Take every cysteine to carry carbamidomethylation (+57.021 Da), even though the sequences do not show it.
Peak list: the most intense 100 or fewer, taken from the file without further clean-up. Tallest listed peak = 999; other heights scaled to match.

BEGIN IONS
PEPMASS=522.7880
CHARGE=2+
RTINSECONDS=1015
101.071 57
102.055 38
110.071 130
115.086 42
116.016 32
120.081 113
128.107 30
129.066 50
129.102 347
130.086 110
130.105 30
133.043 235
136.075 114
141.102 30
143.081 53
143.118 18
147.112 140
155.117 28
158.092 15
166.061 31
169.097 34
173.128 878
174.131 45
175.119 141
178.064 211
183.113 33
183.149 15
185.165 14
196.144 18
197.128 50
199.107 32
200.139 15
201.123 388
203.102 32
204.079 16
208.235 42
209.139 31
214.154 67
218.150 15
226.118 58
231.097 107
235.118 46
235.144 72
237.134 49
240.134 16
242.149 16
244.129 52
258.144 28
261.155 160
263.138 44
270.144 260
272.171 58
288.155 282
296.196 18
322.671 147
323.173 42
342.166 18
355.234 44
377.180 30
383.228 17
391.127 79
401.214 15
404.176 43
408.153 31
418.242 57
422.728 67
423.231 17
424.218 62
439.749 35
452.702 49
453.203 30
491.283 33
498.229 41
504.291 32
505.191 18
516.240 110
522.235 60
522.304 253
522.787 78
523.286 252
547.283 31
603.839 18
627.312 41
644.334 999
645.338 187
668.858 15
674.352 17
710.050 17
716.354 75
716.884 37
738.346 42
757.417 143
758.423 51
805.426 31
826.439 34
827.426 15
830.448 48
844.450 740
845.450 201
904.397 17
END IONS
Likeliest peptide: SLSLPERDK (0.99)
Modifications: none
Formula: C44H77N13O16
Theoretical neutral mass: 1043.5611 Da
Error: +0.3 ppm
Intensity explained: 59%
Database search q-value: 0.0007
Protein's organism: Homo sapiens
Measured neutral mass: 1043.561 Da
Peak labels: immonium E at 102.055, y1-H2O at 129.102, y1-NH3 at 130.086, y1-H2O+i at 130.105, y1 at 147.112, a2 at 173.128, a2+i at 174.131, b2-H2O at 183.113, b2 at 201.123, y2-H2O at 244.129, b3-H2O at 270.144, b3 at 288.155, y5^2 at 322.671, y5^2+i at 323.173, b4-H2O at 383.228, y3-NH3 at 401.214, y3 at 418.242, y7^2 at 422.728, y7^2+i at 423.231, int. PERD at 498.229, precursor^2 at 522.787, y4 at 547.283, y5-NH3 at 627.312, y5 at 644.334, y5+i at 645.338, y6 at 757.417, y6+i at 758.423, y7-H2O at 826.439, y7-NH3 at 827.426, y7 at 844.450, y7+i at 845.450

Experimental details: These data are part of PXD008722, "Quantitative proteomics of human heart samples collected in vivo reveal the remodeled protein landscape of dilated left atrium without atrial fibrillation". The sample analysed here came from Homo sapiens. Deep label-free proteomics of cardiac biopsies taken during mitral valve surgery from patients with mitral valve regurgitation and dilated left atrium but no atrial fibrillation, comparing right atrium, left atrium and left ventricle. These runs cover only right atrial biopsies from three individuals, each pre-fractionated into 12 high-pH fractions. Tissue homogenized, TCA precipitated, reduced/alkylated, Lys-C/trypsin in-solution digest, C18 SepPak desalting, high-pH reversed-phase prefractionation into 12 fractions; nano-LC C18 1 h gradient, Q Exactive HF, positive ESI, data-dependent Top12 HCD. The protease here was trypsin. Fragmentation technique: HCD.